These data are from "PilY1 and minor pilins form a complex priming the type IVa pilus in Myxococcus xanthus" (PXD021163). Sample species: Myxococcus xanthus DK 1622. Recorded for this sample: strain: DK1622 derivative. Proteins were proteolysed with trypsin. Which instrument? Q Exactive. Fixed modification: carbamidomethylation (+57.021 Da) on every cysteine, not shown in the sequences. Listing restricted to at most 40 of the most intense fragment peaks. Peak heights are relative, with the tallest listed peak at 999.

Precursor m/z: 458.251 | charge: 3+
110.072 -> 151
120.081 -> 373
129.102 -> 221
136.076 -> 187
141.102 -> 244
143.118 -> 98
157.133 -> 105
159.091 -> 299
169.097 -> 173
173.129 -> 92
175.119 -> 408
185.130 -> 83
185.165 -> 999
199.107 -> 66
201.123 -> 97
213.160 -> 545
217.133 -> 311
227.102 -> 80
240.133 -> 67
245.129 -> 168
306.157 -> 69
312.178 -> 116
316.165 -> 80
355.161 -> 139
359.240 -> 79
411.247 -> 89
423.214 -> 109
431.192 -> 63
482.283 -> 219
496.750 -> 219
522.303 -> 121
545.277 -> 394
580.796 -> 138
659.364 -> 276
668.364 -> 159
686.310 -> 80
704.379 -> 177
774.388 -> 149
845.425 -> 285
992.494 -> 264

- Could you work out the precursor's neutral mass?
  Neutral mass = 3 × (m/z − 1.00728) = 1371.731 Da.

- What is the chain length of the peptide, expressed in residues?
  12 residues in total.

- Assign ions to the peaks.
  y1 175.119; y3 359.240; y4 522.303; y5 659.364; y6 774.388; y7 845.425; y7^2 423.214; y8 992.494; y8^2 496.750; y9^2 545.277; y10^2 580.796; b2 213.160; a2 185.165; int(AP-CO) 141.102; int(LA-CO) 157.133; int(AP) 169.097; int(LA) 185.130; int(PF-CO) 217.133; int(PF) 245.129; int(APF) 316.165; int(PFAD) 431.192; imm(H) 110.072; imm(F) 120.081; imm(Y) 136.076

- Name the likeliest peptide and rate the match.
  1) VLAPFADHYALR (confidence 99%)

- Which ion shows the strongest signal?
  m/z 185.165 is identified as a2, representing the first 2 residues (VL), charge 1+, minus CO.

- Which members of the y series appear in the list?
  y1, y3, y4, y5, y6, y7, y8, y9 and y10.

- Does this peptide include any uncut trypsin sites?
  The peptide contains none.

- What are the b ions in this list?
  b2.